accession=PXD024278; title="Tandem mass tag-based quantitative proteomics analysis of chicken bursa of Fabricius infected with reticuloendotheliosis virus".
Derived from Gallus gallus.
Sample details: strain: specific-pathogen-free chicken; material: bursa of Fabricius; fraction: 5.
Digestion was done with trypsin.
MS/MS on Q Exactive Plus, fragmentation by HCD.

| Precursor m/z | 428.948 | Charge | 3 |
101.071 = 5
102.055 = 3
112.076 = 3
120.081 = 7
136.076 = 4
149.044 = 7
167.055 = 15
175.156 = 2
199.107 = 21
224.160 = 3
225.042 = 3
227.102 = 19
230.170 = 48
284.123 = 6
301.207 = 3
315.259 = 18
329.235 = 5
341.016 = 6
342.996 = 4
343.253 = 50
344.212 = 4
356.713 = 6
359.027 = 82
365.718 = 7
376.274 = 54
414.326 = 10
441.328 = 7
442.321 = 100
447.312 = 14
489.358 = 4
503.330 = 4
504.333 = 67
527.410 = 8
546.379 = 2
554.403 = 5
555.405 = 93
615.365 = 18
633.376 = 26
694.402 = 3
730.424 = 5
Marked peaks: 376.27 -> y1 | 447.31 -> y2 | 224.16 -> y2^2 | 504.33 -> y3 | 633.38 -> y4 | 730.42 -> y5 | 365.72 -> y5^2 | 343.25 -> b1 | 442.32 -> b2 | 555.41 -> b3 | 615.37 -> y4-18 | 356.71 -> y5-18^2 | 315.26 -> a1 | 414.33 -> a2 | 527.41 -> a3 | 199.11 -> int PE-28 | 227.10 -> int PE | 284.12 -> int PEG | 102.06 -> E immonium | 230.17 -> cleaved tag
Putative peptide: (tmt)-IVLPEGAK(tmt), 0.99
Mods: a TMT 6/10/11-plex tag on the N-terminus and a TMT 6/10/11-plex tag on K8 | Calculated monoisotopic mass: 1283.8219 Da | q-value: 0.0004 | Residues whose order the peaks leave open: none